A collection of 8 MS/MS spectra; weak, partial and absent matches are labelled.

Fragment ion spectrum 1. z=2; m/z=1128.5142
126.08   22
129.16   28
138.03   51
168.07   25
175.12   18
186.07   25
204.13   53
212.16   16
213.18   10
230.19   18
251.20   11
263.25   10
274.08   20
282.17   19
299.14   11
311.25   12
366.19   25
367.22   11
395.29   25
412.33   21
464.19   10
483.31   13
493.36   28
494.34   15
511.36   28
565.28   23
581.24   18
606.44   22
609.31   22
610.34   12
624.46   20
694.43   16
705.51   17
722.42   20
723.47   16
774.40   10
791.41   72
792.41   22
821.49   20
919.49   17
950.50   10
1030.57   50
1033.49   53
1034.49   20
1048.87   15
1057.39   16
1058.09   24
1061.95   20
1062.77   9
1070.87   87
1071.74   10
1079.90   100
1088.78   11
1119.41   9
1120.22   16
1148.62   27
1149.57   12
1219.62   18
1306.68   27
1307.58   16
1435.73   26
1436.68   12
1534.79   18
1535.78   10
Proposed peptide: KTS[Phospho]LVIVESADNQPETC[Carbamidomethyl]ER
Probability correct: 95%
Modifications: phosphorylation on S3 and carbamidomethylation on C17; Protein match: Ankyrin-2 (ANK2, Q01484)
Ion assignments:
126.08   22 (unassigned)
129.16   28 (unassigned)
138.03   51 (unassigned)
168.07   25 (unassigned)
175.12   18 (y1)
186.07   25 (unassigned)
204.13   53 (unassigned)
212.16   16 (b2-H2O)
213.18   10 (unassigned)
230.19   18 (b2)
251.20   11 (unassigned)
263.25   10 (unassigned)
274.08   20 (unassigned)
282.17   19 (unassigned)
299.14   11 (b3-H3PO4)
311.25   12 (unassigned)
366.19   25 (unassigned)
367.22   11 (unassigned)
395.29   25 (unassigned)
412.33   21 (b4-H3PO4)
464.19   10 (y3)
483.31   13 (unassigned)
493.36   28 (b4-NH3)
494.34   15 (unassigned)
511.36   28 (b5-H3PO4)
565.28   23 (y4)
581.24   18 (a5)
606.44   22 (unassigned)
609.31   22 (b5)
610.34   12 (unassigned)
624.46   20 (b6-H3PO4)
694.43   16 (y5 or a6)
705.51   17 (b6-NH3)
722.42   20 (b6)
723.47   16 (unassigned)
774.40   10 (y6-NH3)
791.41   72 (y6)
792.41   22 (y6 13C)
821.49   20 (b7)
919.49   17 (y7)
950.50   10 (b8)
1030.57   50 (unassigned)
1033.49   53 (y8)
1034.49   20 (y8 13C)
1048.87   15 (unassigned)
1057.39   16 (unassigned)
1058.09   24 (unassigned)
1061.95   20 (unassigned)
1062.77   9 (unassigned)
1070.87   87 (unassigned)
1071.74   10 (unassigned)
1079.90   100 (p-H3PO4^2)
1088.78   11 (unassigned)
1119.41   9 (p-H2O^2)
1120.22   16 (unassigned)
1148.62   27 (y9)
1149.57   12 (y9 13C)
1219.62   18 (y10)
1306.68   27 (y11)
1307.58   16 (y11 13C)
1435.73   26 (y12)
1436.68   12 (y12 13C)
1534.79   18 (y13)
1535.78   10 (y13 13C)

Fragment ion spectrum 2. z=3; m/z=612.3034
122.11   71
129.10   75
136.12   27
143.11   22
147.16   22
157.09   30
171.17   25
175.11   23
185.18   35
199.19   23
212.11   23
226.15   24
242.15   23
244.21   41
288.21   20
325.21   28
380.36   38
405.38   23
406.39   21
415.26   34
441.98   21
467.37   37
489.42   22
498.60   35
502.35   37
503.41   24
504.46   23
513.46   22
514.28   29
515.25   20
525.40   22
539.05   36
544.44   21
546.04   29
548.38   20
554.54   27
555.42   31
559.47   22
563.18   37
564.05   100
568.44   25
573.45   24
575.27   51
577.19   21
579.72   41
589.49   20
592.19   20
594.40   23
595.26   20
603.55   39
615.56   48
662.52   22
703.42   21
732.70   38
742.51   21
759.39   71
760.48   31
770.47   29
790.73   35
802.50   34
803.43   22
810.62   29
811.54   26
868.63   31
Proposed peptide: VGVSSKPDSS[Phospho]PVLSPGNK
Probability correct: 75%
Other contenders: VGVSSKPDS[Phospho]SPVLSPGNK, probability 20%
Localization is not certain.
Protein match: Misshapen-like kinase 1 (MINK1, Q8N4C8)
Ion assignments (top candidate):
122.11   71 (unassigned)
129.10   75 (a2 or y1-H2O)
136.12   27 (unassigned)
143.11   22 (unassigned)
147.16   22 (y1)
157.09   30 (b2)
171.17   25 (unassigned)
175.11   23 (unassigned)
185.18   35 (unassigned)
199.19   23 (unassigned)
212.11   23 (unassigned)
226.15   24 (unassigned)
242.15   23 (unassigned)
244.21   41 (unassigned)
288.21   20 (unassigned)
325.21   28 (b4-H2O)
380.36   38 (unassigned)
405.38   23 (unassigned)
406.39   21 (unassigned)
415.26   34 (y4)
441.98   21 (unassigned)
467.37   37 (unassigned)
489.42   22 (unassigned)
498.60   35 (y14^3)
502.35   37 (y5)
503.41   24 (unassigned)
504.46   23 (unassigned)
513.46   22 (unassigned)
514.28   29 (unassigned)
515.25   20 (unassigned)
525.40   22 (unassigned)
539.05   36 (unassigned)
544.44   21 (unassigned)
546.04   29 (unassigned)
548.38   20 (unassigned)
554.54   27 (unassigned)
555.42   31 (unassigned)
559.47   22 (unassigned)
563.18   37 (unassigned)
564.05   100 (unassigned)
568.44   25 (unassigned)
573.45   24 (unassigned)
575.27   51 (unassigned)
577.19   21 (unassigned)
579.72   41 (p-H3PO4^3)
589.49   20 (unassigned)
592.19   20 (unassigned)
594.40   23 (unassigned)
595.26   20 (unassigned)
603.55   39 (unassigned)
615.56   48 (y6)
662.52   22 (unassigned)
703.42   21 (y13^2)
732.70   38 (unassigned)
742.51   21 (a8)
759.39   71 (b15^2)
760.48   31 (unassigned)
770.47   29 (b8)
790.73   35 (y15^2)
802.50   34 (unassigned)
803.43   22 (unassigned)
810.62   29 (unassigned)
811.54   26 (y8)
868.63   31 (y17^2)

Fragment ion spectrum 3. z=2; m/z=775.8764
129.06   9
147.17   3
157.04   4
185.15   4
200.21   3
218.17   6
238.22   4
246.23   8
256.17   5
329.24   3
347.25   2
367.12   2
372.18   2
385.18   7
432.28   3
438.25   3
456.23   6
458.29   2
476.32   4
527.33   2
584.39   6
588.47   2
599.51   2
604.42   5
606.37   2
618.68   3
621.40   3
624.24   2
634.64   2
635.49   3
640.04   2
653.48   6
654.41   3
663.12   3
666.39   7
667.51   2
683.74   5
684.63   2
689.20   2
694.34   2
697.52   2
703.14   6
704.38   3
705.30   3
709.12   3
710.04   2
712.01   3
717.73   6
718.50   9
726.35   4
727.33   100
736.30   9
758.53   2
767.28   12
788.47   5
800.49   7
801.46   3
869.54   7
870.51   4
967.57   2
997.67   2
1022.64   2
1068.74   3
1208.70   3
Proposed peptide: SPAEAKS[Phospho]PVKEEAK
Probability correct: 99%
Modifications: phosphorylation on S7; Protein match: Neurofilament heavy polypeptide (NEFH, P12036)
Ion assignments:
129.06   9 (y1-H2O)
147.17   3 (y1)
157.04   4 (a2)
185.15   4 (b2)
200.21   3 (y2-H2O)
218.17   6 (y2)
238.22   4 (b3-H2O)
246.23   8 (unassigned)
256.17   5 (b3)
329.24   3 (y3-H2O)
347.25   2 (y3)
367.12   2 (b4-H2O)
372.18   2 (unassigned)
385.18   7 (b4)
432.28   3 (unassigned)
438.25   3 (b5-H2O)
456.23   6 (b5)
458.29   2 (y4-H2O)
476.32   4 (y4)
527.33   2 (unassigned)
584.39   6 (b6)
588.47   2 (unassigned)
599.51   2 (unassigned)
604.42   5 (y5)
606.37   2 (unassigned)
618.68   3 (unassigned)
621.40   3 (unassigned)
624.24   2 (unassigned)
634.64   2 (unassigned)
635.49   3 (unassigned)
640.04   2 (unassigned)
653.48   6 (b7-H3PO4)
654.41   3 (b7-H3PO4 13C)
663.12   3 (unassigned)
666.39   7 (unassigned)
667.51   2 (unassigned)
683.74   5 (unassigned)
684.63   2 (unassigned)
689.20   2 (unassigned)
694.34   2 (unassigned)
697.52   2 (unassigned)
703.14   6 (unassigned)
704.38   3 (unassigned)
705.30   3 (unassigned)
709.12   3 (unassigned)
710.04   2 (unassigned)
712.01   3 (unassigned)
717.73   6 (unassigned)
718.50   9 (unassigned)
726.35   4 (unassigned)
727.33   100 (p-H3PO4^2)
736.30   9 (unassigned)
758.53   2 (unassigned)
767.28   12 (unassigned)
788.47   5 (unassigned)
800.49   7 (y7)
801.46   3 (y7 13C)
869.54   7 (y8-H3PO4)
870.51   4 (y8-H3PO4 13C)
967.57   2 (y8)
997.67   2 (y9-H3PO4)
1022.64   2 (unassigned)
1068.74   3 (y10-H3PO4)
1208.70   3 (unassigned)

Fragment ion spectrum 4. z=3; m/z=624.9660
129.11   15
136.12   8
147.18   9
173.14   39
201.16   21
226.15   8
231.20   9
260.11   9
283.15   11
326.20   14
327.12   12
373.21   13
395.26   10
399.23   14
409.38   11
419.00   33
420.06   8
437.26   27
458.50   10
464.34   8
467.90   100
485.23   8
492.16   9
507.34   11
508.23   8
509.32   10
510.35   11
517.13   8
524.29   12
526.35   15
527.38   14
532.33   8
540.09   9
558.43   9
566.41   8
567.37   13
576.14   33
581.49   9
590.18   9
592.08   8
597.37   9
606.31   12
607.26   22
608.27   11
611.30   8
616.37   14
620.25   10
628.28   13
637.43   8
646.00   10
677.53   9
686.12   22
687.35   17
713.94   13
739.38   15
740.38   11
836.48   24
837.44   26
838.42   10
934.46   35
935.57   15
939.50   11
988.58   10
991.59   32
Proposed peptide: none found

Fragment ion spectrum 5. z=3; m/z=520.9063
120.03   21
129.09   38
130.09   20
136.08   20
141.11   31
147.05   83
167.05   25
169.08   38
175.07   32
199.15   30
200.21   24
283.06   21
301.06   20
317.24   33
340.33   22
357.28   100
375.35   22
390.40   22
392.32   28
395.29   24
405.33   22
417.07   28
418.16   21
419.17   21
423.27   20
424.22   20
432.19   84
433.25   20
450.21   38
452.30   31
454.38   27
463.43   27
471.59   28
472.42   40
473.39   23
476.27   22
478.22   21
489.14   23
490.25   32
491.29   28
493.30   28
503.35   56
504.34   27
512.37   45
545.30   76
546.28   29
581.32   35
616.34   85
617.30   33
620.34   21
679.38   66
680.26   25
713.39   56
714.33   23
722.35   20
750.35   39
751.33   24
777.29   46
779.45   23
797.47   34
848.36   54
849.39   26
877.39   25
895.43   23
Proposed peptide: S[Phospho]LHTEEAPALDAAR
Probability correct: 75%
Other contenders: SLHT[Phospho]EEAPALDAAR, probability 20%
Localization is not certain.
Protein match: IQ motif and SEC7 domain-containing protein 1 (IQSEC1, Q6DN90)
Ion assignments (top candidate):
120.03   21 (unassigned)
129.09   38 (unassigned)
130.09   20 (unassigned)
136.08   20 (unassigned)
141.11   31 (unassigned)
147.05   83 (unassigned)
167.05   25 (unassigned)
169.08   38 (unassigned)
175.07   32 (y1)
199.15   30 (unassigned)
200.21   24 (unassigned)
283.06   21 (unassigned)
301.06   20 (unassigned)
317.24   33 (y3)
340.33   22 (b6-H3PO4^2)
357.28   100 (y7^2)
375.35   22 (unassigned)
390.40   22 (unassigned)
392.32   28 (unassigned)
395.29   24 (unassigned)
405.33   22 (unassigned)
417.07   28 (unassigned)
418.16   21 (unassigned)
419.17   21 (unassigned)
423.27   20 (unassigned)
424.22   20 (b8-H3PO4^2)
432.19   84 (y4)
433.25   20 (y4 13C)
450.21   38 (unassigned)
452.30   31 (unassigned)
454.38   27 (unassigned)
463.43   27 (unassigned)
471.59   28 (unassigned)
472.42   40 (unassigned)
473.39   23 (unassigned)
476.27   22 (unassigned)
478.22   21 (unassigned)
489.14   23 (unassigned)
490.25   32 (unassigned)
491.29   28 (unassigned)
493.30   28 (unassigned)
503.35   56 (unassigned)
504.34   27 (unassigned)
512.37   45 (unassigned)
545.30   76 (y5)
546.28   29 (y5 13C)
581.32   35 (unassigned)
616.34   85 (y6)
617.30   33 (y6 13C)
620.34   21 (unassigned)
679.38   66 (b6-H3PO4)
680.26   25 (b6-H3PO4 13C)
713.39   56 (y7)
714.33   23 (y7 13C)
722.35   20 (unassigned)
750.35   39 (b7-H3PO4)
751.33   24 (b7-H3PO4 13C)
777.29   46 (b6)
779.45   23 (unassigned)
797.47   34 (unassigned)
848.36   54 (b7)
849.39   26 (b7 13C)
877.39   25 (unassigned)
895.43   23 (y9-H2O)

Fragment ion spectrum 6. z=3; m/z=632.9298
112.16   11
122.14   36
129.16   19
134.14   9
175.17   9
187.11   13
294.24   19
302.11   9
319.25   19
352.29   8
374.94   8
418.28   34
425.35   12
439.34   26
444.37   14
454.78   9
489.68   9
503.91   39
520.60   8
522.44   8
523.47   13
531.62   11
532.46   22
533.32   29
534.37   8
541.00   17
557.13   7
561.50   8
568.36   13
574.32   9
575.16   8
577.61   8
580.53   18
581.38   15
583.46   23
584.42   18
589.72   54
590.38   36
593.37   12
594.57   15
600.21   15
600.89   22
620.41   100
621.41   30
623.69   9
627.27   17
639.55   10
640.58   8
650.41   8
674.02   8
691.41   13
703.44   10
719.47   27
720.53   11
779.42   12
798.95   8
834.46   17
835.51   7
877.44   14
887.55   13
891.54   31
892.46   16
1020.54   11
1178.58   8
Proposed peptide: RHS[Phospho]TEGEEGDVSDVGSR
Probability correct: 70%
Other contenders: RHST[Phospho]EGEEGDVSDVGSR, probability 30%
Localization is not certain.
Protein match: F-box only protein 41 (FBXO41, Q8TF61)
Ion assignments (top candidate):
112.16   11 (unassigned)
122.14   36 (b3-H3PO4^3)
129.16   19 (a1)
134.14   9 (unassigned)
175.17   9 (y1)
187.11   13 (unassigned)
294.24   19 (b2)
302.11   9 (unassigned)
319.25   19 (y3)
352.29   8 (unassigned)
374.94   8 (b6^2)
418.28   34 (y4)
425.35   12 (unassigned)
439.34   26 (b7^2)
444.37   14 (unassigned)
454.78   9 (b8-H3PO4^2)
489.68   9 (unassigned)
503.91   39 (b8^2)
520.60   8 (unassigned)
522.44   8 (unassigned)
523.47   13 (b9-H2O^2)
531.62   11 (unassigned)
532.46   22 (b9^2)
533.32   29 (y5)
534.37   8 (y5 13C)
541.00   17 (b10-H3PO4^2)
557.13   7 (unassigned)
561.50   8 (unassigned)
568.36   13 (unassigned)
574.32   9 (unassigned)
575.16   8 (unassigned)
577.61   8 (unassigned)
580.53   18 (unassigned)
581.38   15 (unassigned)
583.46   23 (unassigned)
584.42   18 (unassigned)
589.72   54 (b10^2)
590.38   36 (unassigned)
593.37   12 (b5-H3PO4)
594.57   15 (unassigned)
600.21   15 (unassigned)
600.89   22 (unassigned)
620.41   100 (y6)
621.41   30 (y6 13C)
623.69   9 (unassigned)
627.27   17 (p-H2O^3)
639.55   10 (b11^2)
640.58   8 (unassigned)
650.41   8 (b6-H3PO4)
674.02   8 (b12-H2O^2)
691.41   13 (b5 or b13-H3PO4^2)
703.44   10 (unassigned)
719.47   27 (y7)
720.53   11 (y7 13C)
779.42   12 (b7-H3PO4)
798.95   8 (unassigned)
834.46   17 (y8)
835.51   7 (y8 13C)
877.44   14 (b7)
887.55   13 (unassigned)
891.54   31 (y9)
892.46   16 (y9 13C)
1020.54   11 (y10)
1178.58   8 (b10)

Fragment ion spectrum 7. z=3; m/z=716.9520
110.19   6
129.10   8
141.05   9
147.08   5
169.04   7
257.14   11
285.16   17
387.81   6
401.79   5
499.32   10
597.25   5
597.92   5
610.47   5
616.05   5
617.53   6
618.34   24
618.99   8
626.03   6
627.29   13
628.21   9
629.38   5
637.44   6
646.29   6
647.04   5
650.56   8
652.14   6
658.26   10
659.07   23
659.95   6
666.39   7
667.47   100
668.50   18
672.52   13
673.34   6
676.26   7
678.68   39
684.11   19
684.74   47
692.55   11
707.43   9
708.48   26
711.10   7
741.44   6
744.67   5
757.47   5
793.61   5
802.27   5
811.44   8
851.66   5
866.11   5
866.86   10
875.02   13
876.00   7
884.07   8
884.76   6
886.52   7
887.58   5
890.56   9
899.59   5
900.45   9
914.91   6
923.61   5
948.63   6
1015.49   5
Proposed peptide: HFYS[Phospho]SSESEEEEESHKK
Probability correct: 40%
Other contenders: HFY[Phospho]SSSESEEEEESHKK, probability 30%; HFYSS[Phospho]SESEEEEESHKK, probability 20%; HFYSSS[Phospho]ESEEEEESHKK, probability 5%
Localization is not certain.
Protein match: SH3-containing GRB2-like protein 3-interacting protein 1 (SGIP1, Q9BQI5)
Ion assignments (top candidate):
110.19   6 (unassigned)
129.10   8 (y1-H2O)
141.05   9 (unassigned)
147.08   5 (y1)
169.04   7 (unassigned)
257.14   11 (a2 or y2-H2O)
285.16   17 (b2)
387.81   6 (unassigned)
401.79   5 (unassigned)
499.32   10 (y4)
597.25   5 (b4-H2O)
597.92   5 (unassigned)
610.47   5 (unassigned)
616.05   5 (unassigned)
617.53   6 (unassigned)
618.34   24 (unassigned)
618.99   8 (unassigned)
626.03   6 (unassigned)
627.29   13 (unassigned)
628.21   9 (unassigned)
629.38   5 (unassigned)
637.44   6 (unassigned)
646.29   6 (unassigned)
647.04   5 (unassigned)
650.56   8 (unassigned)
652.14   6 (unassigned)
658.26   10 (unassigned)
659.07   23 (unassigned)
659.95   6 (unassigned)
666.39   7 (unassigned)
667.47   100 (unassigned)
668.50   18 (unassigned)
672.52   13 (unassigned)
673.34   6 (unassigned)
676.26   7 (unassigned)
678.68   39 (unassigned)
684.11   19 (unassigned)
684.74   47 (p-H3PO4^3)
692.55   11 (unassigned)
707.43   9 (unassigned)
708.48   26 (unassigned)
711.10   7 (unassigned)
741.44   6 (unassigned)
744.67   5 (unassigned)
757.47   5 (y6)
793.61   5 (unassigned)
802.27   5 (y14-H3PO4^2)
811.44   8 (unassigned)
851.66   5 (unassigned)
866.11   5 (unassigned)
866.86   10 (unassigned)
875.02   13 (unassigned)
876.00   7 (unassigned)
884.07   8 (y15-H3PO4^2)
884.76   6 (unassigned)
886.52   7 (y7)
887.58   5 (y7 13C)
890.56   9 (unassigned)
899.59   5 (unassigned)
900.45   9 (b7-H2O)
914.91   6 (unassigned)
923.61   5 (unassigned)
948.63   6 (unassigned)
1015.49   5 (y8)

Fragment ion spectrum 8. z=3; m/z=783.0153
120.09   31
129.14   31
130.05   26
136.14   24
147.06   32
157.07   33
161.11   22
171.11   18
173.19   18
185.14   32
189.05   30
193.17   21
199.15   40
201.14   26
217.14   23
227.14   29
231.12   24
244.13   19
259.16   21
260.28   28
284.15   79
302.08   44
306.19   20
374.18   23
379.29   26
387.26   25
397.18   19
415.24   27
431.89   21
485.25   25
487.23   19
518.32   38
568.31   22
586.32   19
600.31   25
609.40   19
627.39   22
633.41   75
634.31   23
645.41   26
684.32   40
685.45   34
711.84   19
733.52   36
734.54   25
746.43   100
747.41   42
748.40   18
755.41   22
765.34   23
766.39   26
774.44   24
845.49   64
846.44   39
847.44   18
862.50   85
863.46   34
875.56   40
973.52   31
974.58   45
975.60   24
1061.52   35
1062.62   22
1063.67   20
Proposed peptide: TSLITEEEDS[Phospho]TSEVLDEELK
Probability correct: 60%
Other contenders: TSLITEEEDST[Phospho]SEVLDEELK, probability 25%; TSLIT[Phospho]EEEDSTSEVLDEELK, probability 5%
Localization is not certain.
Protein match: Soluble lamin-associated protein of 75 kDa (FAM169A, Q9Y6X4)
Ion assignments (top candidate):
120.09   31 (unassigned)
129.14   31 (y1-H2O)
130.05   26 (unassigned)
136.14   24 (unassigned)
147.06   32 (y1)
157.07   33 (unassigned)
161.11   22 (a2)
171.11   18 (b2-H2O)
173.19   18 (unassigned)
185.14   32 (unassigned)
189.05   30 (b2)
193.17   21 (unassigned)
199.15   40 (unassigned)
201.14   26 (unassigned)
217.14   23 (unassigned)
227.14   29 (unassigned)
231.12   24 (unassigned)
244.13   19 (unassigned)
259.16   21 (unassigned)
260.28   28 (y2)
284.15   79 (b3-H2O)
302.08   44 (b3)
306.19   20 (unassigned)
374.18   23 (unassigned)
379.29   26 (unassigned)
387.26   25 (a4)
397.18   19 (b4-H2O)
415.24   27 (b4)
431.89   21 (unassigned)
485.25   25 (unassigned)
487.23   19 (unassigned)
518.32   38 (y4)
568.31   22 (unassigned)
586.32   19 (unassigned)
600.31   25 (unassigned)
609.40   19 (unassigned)
627.39   22 (b6-H2O)
633.41   75 (y5)
634.31   23 (y5 13C)
645.41   26 (b6)
684.32   40 (unassigned)
685.45   34 (unassigned)
711.84   19 (unassigned)
733.52   36 (unassigned)
734.54   25 (unassigned)
746.43   100 (y6)
747.41   42 (y6 13C)
748.40   18 (unassigned)
755.41   22 (unassigned)
765.34   23 (unassigned)
766.39   26 (unassigned)
774.44   24 (b7)
845.49   64 (y7)
846.44   39 (y7 13C)
847.44   18 (unassigned)
862.50   85 (unassigned)
863.46   34 (unassigned)
875.56   40 (unassigned)
973.52   31 (unassigned)
974.58   45 (y8)
975.60   24 (y8 13C)
1061.52   35 (y9)
1062.62   22 (y9 13C)
1063.67   20 (unassigned)

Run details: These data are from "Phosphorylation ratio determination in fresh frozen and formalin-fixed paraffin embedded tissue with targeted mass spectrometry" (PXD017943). In terms of species, the sample is from Homo sapiens. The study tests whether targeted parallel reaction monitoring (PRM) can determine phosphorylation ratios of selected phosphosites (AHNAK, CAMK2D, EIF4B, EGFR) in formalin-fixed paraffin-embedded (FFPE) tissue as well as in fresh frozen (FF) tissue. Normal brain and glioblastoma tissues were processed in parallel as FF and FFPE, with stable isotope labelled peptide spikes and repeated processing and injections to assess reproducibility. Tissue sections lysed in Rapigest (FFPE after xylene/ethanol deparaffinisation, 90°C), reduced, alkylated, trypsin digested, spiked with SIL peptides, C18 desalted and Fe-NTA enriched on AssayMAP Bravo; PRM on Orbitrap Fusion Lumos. Note that the instrument was Orbitrap Fusion Lumos. Fragment masses are of low resolution, good to about 0.5 m/z.